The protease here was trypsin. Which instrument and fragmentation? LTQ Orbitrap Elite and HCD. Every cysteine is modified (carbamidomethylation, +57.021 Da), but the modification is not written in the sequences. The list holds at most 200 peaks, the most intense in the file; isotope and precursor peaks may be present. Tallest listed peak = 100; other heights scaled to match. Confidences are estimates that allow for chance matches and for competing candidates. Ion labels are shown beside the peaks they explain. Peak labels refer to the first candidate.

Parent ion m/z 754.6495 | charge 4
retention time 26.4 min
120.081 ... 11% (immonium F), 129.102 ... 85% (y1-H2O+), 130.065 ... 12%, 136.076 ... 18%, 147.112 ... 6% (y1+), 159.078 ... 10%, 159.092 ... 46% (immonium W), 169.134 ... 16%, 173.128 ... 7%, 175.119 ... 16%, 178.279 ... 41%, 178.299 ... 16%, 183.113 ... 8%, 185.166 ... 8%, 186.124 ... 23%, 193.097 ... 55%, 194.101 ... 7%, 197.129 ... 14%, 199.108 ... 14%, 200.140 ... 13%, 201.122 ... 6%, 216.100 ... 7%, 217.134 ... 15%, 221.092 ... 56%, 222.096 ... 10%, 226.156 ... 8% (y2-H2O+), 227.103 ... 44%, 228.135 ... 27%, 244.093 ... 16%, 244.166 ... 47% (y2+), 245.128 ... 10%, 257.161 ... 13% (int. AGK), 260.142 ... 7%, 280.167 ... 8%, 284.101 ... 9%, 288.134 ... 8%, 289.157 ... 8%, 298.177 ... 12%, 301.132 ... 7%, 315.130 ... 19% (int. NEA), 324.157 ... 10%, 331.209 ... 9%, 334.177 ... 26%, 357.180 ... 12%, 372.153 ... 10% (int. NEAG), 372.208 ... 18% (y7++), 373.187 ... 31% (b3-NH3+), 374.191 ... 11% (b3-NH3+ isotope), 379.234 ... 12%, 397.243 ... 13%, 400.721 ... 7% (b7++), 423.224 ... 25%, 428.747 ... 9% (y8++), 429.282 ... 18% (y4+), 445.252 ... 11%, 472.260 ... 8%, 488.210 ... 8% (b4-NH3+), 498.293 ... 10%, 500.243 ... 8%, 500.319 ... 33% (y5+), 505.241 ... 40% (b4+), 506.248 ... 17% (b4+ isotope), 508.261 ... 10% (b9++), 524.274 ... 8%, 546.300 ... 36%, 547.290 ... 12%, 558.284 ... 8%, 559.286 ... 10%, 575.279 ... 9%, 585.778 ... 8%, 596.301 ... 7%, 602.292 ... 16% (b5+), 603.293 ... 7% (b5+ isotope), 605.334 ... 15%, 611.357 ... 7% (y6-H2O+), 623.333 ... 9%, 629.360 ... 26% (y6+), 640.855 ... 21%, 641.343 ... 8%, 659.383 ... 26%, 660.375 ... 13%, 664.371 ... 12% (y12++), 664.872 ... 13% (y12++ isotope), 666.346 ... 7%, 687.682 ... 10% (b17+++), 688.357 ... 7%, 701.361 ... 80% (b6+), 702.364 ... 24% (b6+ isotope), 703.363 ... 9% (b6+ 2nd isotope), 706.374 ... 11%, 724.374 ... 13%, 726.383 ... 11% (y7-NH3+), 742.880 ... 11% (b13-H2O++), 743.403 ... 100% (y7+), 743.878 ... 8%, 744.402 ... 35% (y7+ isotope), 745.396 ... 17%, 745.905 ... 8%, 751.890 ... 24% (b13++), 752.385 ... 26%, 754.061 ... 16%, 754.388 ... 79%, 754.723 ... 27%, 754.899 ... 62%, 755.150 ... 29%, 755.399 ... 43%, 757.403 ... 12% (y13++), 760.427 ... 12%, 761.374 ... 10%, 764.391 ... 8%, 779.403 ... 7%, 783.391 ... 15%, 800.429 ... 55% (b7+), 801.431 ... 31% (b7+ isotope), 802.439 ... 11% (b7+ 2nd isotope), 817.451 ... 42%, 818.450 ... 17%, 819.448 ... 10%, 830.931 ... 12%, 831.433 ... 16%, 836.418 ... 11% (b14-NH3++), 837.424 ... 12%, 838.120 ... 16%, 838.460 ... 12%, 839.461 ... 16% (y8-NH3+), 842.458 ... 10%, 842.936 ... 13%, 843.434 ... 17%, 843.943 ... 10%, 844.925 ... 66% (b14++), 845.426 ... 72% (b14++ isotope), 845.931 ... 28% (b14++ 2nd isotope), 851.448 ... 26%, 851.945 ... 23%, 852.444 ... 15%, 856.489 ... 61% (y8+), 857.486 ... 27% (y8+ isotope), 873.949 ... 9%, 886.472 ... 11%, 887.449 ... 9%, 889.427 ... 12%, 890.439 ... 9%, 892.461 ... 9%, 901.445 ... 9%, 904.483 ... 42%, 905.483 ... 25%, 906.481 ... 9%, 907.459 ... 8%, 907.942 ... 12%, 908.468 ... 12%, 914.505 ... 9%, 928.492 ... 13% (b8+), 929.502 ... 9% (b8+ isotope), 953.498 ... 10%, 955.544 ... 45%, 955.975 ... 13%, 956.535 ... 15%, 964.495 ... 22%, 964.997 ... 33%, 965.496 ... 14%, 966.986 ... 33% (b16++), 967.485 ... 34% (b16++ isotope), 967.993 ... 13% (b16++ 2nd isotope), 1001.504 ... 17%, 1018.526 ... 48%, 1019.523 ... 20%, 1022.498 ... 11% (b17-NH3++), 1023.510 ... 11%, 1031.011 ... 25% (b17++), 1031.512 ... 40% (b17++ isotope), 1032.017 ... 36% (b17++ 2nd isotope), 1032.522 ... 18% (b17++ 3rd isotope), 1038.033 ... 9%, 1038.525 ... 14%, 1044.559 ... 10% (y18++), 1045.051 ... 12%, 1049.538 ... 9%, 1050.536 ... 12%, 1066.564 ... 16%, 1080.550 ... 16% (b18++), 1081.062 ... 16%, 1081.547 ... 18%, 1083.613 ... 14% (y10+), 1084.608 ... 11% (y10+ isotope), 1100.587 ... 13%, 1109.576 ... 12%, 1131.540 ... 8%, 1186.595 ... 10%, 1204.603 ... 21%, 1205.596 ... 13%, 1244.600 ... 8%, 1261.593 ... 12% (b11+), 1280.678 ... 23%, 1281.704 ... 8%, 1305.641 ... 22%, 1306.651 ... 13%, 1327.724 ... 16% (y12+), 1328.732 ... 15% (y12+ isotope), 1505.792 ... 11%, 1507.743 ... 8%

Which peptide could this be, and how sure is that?
KFNDPVVQSDMKLWPFQVINEAGKPK (confident, 99%)
Looks chimeric with: GYLPEPVTVTWNSGTLTNGVR, charge 3, m/z 754.39; its peaks: 175.119 [y1+], 221.092 [b2+], 331.209 [y3+], 334.177 [b3+], 445.252 [y4+], 546.300 [y5+], 659.383 [y6+], 760.427 [y7+], 817.451 [y8+], 904.483 [y9+], 1018.526 [y10+], 1204.603 [y11+]